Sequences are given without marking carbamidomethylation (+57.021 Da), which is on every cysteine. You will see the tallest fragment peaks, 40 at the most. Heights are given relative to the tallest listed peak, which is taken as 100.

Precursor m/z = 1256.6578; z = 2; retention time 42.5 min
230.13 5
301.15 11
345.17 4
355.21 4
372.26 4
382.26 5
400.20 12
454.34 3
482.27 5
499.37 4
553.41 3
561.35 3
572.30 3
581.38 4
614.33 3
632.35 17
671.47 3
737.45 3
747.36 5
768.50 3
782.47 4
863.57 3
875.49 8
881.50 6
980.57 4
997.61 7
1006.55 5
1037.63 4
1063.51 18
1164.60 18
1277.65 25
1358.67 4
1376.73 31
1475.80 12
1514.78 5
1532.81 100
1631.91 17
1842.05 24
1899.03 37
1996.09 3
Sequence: SAAAVVDGPLVGVVLTGMGADASEGIR
Match probability: 0.99
Modifications: none | Elemental formula: C107H182N30O37S | Mass error: +0.3 ppm | Matched intensity: 92% | Cleavages seen: 20 of 26 | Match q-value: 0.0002 | Observed mass: 2511.301 Da | Order taken from the database: S1-A3, G19-A20, S23-E24, G25-R27
Assigned peaks: 1532.81 y16, 1899.03 y20, 1376.73 y14, 1277.65 y13, 1842.05 y19, 1063.51 y11, 1164.60 y12, 632.35 y6, 1631.91 y17, 400.20 b5, 1475.80 y15, 301.15 b4, 875.49 y9, 881.50 b10, 382.26 b5-H2O, 230.13 b3, 1514.78 y16-H2O, 1006.55 y10, 747.36 y7, 482.27 b6-NH3, 345.17 y3, 980.57 b11, 372.26 a5, 1358.67 y14-H2O, 499.37 b6, 1037.63 b12, 863.57 b10-H2O, 671.47 b8, 1996.09 y21-H2O, 561.35 y5, 768.50 b9

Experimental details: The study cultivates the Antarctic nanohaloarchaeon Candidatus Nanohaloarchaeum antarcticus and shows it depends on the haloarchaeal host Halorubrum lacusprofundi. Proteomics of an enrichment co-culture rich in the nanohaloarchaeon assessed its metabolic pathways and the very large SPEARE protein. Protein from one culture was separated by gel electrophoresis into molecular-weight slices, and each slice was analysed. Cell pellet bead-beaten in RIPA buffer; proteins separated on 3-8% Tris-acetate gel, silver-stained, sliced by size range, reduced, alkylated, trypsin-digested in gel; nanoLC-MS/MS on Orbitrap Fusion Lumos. Sample details: run type: fraction series; organism: Candidatus Nanohaloarchaeum antarcticus with Halorubrum lacusprofundi (enrichment co-culture); material: cells (whole cell protein extract); extract: SDS-PAGE gel slice, in-gel trypsin digest; fraction: gel slice below 52 kDa. Digestion of the proteins employed trypsin. Instrument used: Orbitrap Fusion Lumos. Fragments were measured at unit resolution, so match them within 0.5 m/z.